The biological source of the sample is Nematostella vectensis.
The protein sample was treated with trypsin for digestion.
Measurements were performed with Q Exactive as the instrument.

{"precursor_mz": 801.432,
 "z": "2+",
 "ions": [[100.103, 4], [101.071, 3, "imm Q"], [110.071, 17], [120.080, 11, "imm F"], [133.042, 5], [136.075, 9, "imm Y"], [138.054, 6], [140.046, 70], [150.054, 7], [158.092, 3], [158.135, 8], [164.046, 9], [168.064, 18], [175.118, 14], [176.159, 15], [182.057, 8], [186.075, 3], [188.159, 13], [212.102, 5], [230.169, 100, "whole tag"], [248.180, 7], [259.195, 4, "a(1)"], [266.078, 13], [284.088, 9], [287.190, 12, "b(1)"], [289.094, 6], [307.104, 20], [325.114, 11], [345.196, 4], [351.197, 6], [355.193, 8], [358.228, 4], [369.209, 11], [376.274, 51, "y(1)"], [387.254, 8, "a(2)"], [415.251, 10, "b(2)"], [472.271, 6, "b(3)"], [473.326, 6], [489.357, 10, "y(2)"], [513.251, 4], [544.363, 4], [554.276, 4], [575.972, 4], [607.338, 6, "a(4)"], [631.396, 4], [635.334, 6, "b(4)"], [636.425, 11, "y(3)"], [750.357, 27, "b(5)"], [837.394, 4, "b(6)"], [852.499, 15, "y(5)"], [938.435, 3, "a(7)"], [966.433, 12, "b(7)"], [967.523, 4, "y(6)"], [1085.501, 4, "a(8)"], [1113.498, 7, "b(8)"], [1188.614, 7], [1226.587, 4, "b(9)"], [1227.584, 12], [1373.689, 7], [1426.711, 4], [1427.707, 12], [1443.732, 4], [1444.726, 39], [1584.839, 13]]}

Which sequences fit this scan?
(+229.16)-GQGYDSEFLK(+229.16) (very strong)